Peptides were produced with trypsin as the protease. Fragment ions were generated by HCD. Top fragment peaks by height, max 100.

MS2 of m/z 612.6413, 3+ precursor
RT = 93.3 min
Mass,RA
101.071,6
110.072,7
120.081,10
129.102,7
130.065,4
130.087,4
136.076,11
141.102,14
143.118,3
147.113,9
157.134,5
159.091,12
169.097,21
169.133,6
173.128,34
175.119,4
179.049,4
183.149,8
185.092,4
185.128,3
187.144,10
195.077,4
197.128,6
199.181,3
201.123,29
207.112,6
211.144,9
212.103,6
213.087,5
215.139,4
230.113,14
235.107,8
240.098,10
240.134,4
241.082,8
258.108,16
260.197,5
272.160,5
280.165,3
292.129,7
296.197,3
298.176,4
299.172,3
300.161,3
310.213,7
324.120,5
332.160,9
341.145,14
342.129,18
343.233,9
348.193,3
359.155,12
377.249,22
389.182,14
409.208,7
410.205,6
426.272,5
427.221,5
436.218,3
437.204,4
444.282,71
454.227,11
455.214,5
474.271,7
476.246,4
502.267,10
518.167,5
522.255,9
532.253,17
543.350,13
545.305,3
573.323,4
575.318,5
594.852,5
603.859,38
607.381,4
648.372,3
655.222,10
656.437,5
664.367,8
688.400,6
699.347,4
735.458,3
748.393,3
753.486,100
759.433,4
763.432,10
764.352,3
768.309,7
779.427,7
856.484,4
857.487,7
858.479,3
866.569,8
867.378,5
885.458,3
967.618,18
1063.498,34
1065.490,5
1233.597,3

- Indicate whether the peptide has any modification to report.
  Yes, the peptide has carbamidomethylation on C17.

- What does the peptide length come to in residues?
  Residue count: 17.

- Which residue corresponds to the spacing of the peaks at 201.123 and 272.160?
  Observed difference: 71.037. Matching residue: alanine (A). Residue mass: 71.037.

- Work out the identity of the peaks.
  y9+ (1063.498) | a2+ (173.128) | b2+ (201.123) | y9++ (532.253) | imm Y (136.076) | y5+ (655.222) | y14+++ (522.255) | y6+ (768.309) | imm H (110.072) | y4+ (518.167) | b3+ (272.160) | y7+ (867.378) | y1+ (179.049) | y11+ (1233.597)

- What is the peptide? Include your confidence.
  1. SIAPAYGIPVVLHSDHC[Carbamidomethyl]: 99%